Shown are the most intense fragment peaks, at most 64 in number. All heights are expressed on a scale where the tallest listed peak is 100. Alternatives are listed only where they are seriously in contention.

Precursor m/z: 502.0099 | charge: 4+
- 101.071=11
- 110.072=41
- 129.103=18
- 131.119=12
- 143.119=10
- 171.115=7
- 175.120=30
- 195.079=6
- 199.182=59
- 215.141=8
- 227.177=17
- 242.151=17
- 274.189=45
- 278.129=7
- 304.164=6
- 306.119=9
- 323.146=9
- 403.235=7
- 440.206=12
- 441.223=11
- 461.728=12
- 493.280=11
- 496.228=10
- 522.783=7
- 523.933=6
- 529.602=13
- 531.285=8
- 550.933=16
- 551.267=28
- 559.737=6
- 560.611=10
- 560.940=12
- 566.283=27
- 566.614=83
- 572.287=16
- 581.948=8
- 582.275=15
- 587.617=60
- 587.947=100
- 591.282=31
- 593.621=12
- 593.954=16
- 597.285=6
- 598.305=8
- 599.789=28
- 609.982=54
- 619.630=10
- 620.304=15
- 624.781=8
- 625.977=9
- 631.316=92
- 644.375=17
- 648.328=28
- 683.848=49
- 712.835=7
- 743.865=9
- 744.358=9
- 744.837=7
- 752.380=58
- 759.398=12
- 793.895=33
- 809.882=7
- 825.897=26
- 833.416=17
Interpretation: ILQM(+15.99)HANHREDIQEVR
Confidence: firm, 99%
Elemental formula: C83H137N29O27S | Calculated monoisotopic mass: 2003.9959 Da | Share of listed intensity explained: 46% | Measured neutral mass: 2004.010 Da | Stretches of unproven order: N7-H8, R9-E10
Marked peaks:
631.316	y15^3+
199.182	a2
752.380	y12^2+
683.848	y11^2+
274.189	y2
110.072	imm(H)
793.895	y13-CH4SO^2+
175.120	y1
648.328	y10^2+
551.267	y13^3+ iso1
825.897	y13^2+
227.177	b2
644.375	y5
593.954	y14^3+ iso1
550.933	y13^3+
593.621	y14^3+
759.398	y6
101.071	imm(Q)
743.865	y12-NH3^2+
323.146	int(HAN)
531.285	y4
522.783	y8^2+
403.235	y3

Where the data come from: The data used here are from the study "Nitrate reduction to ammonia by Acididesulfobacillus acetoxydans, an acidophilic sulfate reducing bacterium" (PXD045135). The sample derives from Acididesulfobacillus acetoxydans. Experimental condition: strain: DSM 29876; material: cells; medium: anoxic basal medium with glycerol and yeast extract; time: mid-exponential phase; treatment: nitrate as electron acceptor (20 mM nitrate). The digestion used trypsin. How were the spectra acquired? On Orbitrap Exploris 480, using HCD.